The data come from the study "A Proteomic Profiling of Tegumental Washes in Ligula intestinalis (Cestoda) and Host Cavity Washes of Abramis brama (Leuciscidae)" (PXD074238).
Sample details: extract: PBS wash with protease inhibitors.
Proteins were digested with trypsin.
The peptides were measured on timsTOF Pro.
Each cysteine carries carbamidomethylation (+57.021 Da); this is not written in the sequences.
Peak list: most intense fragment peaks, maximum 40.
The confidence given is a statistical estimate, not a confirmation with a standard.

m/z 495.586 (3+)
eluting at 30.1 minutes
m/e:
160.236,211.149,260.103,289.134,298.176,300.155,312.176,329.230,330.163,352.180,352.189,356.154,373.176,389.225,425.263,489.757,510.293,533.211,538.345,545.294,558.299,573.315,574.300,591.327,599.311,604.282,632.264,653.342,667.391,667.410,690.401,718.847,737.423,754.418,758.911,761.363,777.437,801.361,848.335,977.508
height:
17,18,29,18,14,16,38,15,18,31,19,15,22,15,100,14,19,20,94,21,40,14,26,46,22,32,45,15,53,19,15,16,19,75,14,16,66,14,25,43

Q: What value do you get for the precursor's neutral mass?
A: Multiplying (m/z − 1.00728) by 3 gives a neutral mass of 1483.736 Da.

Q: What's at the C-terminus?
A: Arginine, R.

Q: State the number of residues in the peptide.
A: A total of 12 residues.

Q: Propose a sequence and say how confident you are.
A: VCKEDVSELIHR
Confidence: 99%

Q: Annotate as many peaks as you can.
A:
425.263 → y3
538.345 → y4
754.418 → y6
667.391 → y5
632.264 → b5
312.176 → y2
260.103 → b2
330.163 → int. SEL

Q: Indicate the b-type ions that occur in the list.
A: b2 and b5.

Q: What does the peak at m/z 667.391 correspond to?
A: The annotation at m/z 667.391 is y5, which stands for the last 5 residues (ELIHR), charge 1+.

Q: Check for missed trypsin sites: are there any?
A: Count: 1. Location: after K3.

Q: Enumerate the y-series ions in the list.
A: y2, y3, y4, y5 and y6.